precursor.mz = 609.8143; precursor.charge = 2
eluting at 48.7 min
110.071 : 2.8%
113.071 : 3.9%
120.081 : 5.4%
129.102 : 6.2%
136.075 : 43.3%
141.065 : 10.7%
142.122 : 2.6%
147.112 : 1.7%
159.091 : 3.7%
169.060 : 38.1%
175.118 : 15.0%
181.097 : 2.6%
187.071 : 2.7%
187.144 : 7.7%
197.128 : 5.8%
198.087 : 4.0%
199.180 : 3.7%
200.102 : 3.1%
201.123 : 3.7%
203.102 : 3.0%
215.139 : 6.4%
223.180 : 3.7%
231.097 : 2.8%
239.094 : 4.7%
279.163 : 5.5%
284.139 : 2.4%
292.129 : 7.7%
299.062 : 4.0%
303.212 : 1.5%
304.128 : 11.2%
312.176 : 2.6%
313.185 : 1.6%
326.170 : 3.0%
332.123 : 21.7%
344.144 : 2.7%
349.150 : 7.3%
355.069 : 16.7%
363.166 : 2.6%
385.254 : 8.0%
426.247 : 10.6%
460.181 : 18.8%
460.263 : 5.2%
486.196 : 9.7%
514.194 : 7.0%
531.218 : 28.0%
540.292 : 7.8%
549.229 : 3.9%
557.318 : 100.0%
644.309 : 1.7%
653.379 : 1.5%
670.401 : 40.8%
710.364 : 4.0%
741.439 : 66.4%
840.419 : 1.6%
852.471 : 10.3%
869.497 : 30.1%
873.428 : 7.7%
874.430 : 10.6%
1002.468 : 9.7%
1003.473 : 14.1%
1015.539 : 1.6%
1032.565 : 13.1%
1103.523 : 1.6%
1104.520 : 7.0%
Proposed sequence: [Acetyl]-SGYQALPWVR
Posterior probability: 99%
Modified residues: acetylation on the N-terminus
Elemental formula: C57H83N15O15
Monoisotopic mass: 1217.6193 Da
Intensity explained: 68%
Measured neutral mass: 1217.614 Da
Peaks accounted for: 136.075 is immonium Y; 159.091 is immonium W; 169.060 is b2-H2O; 175.118 is y1; 187.071 is b2; 200.102 is internal-QA; 284.139 is internal-PW; 292.129 is internal-YQ; 313.185 is internal-QAL; 332.123 is b3-H2O; 349.150 is internal-GYQ; 363.166 is internal-YQA; 460.181 is b4-H2O; 460.263 is y3; 531.218 is b5-H2O; 540.292 is y4-NH3; 549.229 is b5; 557.318 is y4; 653.379 is y5-NH3; 670.401 is y5; 741.439 is y6; 852.471 is y7-NH3; 869.497 is y7; 1015.539 is y8-NH3; 1032.565 is y8

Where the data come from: Sample source (organism): Homo sapiens. enzyme=trypsin. Fragmentation was done with HCD.